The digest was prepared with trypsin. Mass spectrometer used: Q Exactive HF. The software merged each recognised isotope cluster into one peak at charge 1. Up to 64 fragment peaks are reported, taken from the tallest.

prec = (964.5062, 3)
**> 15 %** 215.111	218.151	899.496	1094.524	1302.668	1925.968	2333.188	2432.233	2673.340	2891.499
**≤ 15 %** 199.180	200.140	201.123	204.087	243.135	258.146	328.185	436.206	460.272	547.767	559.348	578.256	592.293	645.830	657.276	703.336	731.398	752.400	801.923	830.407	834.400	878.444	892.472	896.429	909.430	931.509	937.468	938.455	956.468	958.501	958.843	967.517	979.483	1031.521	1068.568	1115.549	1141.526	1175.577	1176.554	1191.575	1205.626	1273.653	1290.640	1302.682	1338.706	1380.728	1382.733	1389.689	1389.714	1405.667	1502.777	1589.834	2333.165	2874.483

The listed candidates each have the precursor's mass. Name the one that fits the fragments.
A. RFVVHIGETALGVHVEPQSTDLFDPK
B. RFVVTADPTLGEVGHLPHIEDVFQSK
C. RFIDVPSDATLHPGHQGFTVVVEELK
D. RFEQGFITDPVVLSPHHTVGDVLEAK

D fits best. In terms of matched b and y ions, the counts are 0 for A, 0 for B, 0 for C and 22 for D.

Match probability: 99%
Assignments:
y_2: 218.151
y_4: 460.272
y_5: 559.348
y_7: 731.398
y_9: 931.509
y_10: 1068.568
y_11: 1205.626
y_12: 1302.682
y_17^2: 899.496
b_7: 878.444
b_8: 979.483
b_9: 1094.524
b_9^2: 547.767
b_10: 1191.575
b_11: 1290.640
b_11^2: 645.830
b_12: 1389.714
b_13: 1502.777
b_14: 1589.834
b_18^2: 1031.521
b_21: 2333.165
b_22: 2432.233
y_2-18: 200.140
y_2-17: 201.123
parent-18^3: 958.501
parent-17^3: 958.843
parent: 2891.499
internal-LE: 243.135
internal-TVG: 258.146
internal-DVL: 328.185